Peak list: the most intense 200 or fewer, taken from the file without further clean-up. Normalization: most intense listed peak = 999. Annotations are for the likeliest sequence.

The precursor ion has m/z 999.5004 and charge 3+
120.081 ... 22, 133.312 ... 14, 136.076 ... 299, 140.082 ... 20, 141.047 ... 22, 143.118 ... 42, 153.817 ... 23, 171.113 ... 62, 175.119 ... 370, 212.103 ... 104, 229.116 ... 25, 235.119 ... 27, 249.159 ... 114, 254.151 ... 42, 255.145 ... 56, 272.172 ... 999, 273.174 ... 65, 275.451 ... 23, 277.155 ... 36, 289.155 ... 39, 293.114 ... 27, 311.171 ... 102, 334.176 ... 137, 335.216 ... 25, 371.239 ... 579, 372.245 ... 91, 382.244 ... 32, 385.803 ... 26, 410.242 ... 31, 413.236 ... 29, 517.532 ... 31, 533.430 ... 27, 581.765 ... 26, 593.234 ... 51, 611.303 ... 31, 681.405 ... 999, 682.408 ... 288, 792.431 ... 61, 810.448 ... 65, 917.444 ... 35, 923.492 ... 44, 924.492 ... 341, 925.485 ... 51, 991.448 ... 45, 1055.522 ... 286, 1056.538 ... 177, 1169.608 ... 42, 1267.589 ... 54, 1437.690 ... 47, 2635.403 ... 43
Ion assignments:
ion	m/z
immonium Y	136.076
a2	143.118
b2	171.113
y1	175.119
internal PN	212.103
internal VE	229.116
internal PH	235.119
internal YL-CO	249.159
y2-NH3	255.145
y2	272.172
y2 M+1	273.174
internal YL	277.155
internal EY	293.114
internal PNV	311.171
b3	334.176
y3	371.239
y3 M+1	372.245
internal PNVV	410.242
internal LGEL	413.236
internal PHDQD	593.234
y6	681.405
y6 M+1	682.408
y7	810.448
y8	924.492
y9	1055.522
b13	1437.690
Ranking:
1. AVYLGELPHDQDVVEYIMNQ(deam)PNVVPR, 85%
Chemical formula: C134H206N34O42S
Calculated mass: 2995.4750 Da
Error: +1.5 ppm
Matched intensity: 85%
Backbone bonds with an ion: 10 of 25
Organism: Homo sapiens
Stretches of unproven order: A1-V2, L4-V13, V14-I17, P21-V23

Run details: Organism(s): Homo sapiens. The digestion used trypsin. How were the ions fragmented? By HCD.